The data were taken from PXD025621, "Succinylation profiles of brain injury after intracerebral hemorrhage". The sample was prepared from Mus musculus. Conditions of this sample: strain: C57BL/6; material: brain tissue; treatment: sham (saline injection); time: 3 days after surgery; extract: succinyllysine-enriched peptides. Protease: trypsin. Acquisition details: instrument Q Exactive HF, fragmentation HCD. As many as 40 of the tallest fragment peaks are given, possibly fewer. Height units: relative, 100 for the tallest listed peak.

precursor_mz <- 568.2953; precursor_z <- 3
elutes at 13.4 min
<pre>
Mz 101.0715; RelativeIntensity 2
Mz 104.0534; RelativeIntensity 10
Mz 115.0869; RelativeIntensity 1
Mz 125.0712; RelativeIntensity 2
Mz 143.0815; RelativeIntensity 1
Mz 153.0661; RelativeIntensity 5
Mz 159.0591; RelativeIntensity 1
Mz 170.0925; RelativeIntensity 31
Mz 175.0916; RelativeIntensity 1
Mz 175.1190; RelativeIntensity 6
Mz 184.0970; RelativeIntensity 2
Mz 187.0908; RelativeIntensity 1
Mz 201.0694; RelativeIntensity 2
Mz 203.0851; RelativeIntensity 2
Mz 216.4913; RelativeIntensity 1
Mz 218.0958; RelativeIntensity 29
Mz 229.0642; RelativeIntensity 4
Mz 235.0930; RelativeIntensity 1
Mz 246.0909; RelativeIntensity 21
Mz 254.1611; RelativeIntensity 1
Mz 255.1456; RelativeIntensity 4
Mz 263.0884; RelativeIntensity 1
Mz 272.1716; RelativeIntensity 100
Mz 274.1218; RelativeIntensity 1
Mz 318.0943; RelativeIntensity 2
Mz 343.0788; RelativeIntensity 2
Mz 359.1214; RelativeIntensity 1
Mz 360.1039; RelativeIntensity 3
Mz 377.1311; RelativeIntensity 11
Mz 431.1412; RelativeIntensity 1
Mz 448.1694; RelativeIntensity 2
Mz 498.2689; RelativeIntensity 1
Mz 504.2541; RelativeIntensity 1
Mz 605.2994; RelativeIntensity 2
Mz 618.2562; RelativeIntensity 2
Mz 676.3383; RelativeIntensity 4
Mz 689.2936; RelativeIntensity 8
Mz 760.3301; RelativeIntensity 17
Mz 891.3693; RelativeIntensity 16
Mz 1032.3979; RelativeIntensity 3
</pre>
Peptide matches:
  AAQNISK[Succinyl]TIATSQNR, 90%
Formula: C69H119N23O27; Error: -0.3 ppm; Intensity explained: 7%; Backbone bonds with an ion: 6 of 14; Protein's organism: Mus musculus; Residues the ladder does not order: Q3-I5, S6-I9, S12-N14
Fragment assignments: 175.1190 is y1; 676.3383 is y6; 605.2994 is y5; 125.0712 is b2-H2O; 101.0715 is Imm-Q; 115.0869 is a2; 504.2541 is y4; 143.0815 is b2; 498.2689 is b5